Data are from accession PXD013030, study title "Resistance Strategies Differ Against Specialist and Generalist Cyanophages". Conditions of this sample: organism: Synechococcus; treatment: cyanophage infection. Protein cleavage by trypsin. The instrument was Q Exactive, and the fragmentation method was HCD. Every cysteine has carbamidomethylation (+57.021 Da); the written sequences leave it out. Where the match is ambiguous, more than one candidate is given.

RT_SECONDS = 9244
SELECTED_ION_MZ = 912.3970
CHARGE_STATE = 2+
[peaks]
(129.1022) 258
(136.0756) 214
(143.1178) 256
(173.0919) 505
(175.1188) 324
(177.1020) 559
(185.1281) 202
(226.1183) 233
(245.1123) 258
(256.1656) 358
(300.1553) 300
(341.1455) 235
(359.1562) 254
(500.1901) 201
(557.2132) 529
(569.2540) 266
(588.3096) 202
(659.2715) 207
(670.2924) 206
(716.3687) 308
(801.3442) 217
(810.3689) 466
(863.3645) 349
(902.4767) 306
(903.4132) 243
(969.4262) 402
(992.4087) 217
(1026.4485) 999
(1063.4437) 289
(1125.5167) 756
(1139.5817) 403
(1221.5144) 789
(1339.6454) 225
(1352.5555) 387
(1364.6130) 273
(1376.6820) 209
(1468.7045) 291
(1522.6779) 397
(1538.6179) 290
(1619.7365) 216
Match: TAIDAMGTAEGFHGYGPE
ID confidence: 0.98
Other candidates: n/a
Modified residues: none; Chemical formula: C79H114N20O28S; Calculated monoisotopic mass: 1822.7832 Da; Explained intensity: 30%; Cleavages seen: 9 of 17; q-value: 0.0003; Neutral mass: 1822.779 Da; Cleavage: one end was not made by the enzyme; Residues the ladder does not order: T1-A2, D4-A5, G7-T8, G11-F12, H13-G16, P17-E18
Matched peaks: 245.1123 = y2; 659.2715 = y6; 863.3645 = y8; 992.4087 = y9; 1063.4437 = y10; 1221.5144 = y12; 1352.5555 = y13; 1538.6179 = y15; 173.0919 = b2; 300.1553 = int(AID); 359.1562 = int(GTAE); 136.0756 = Imm-Y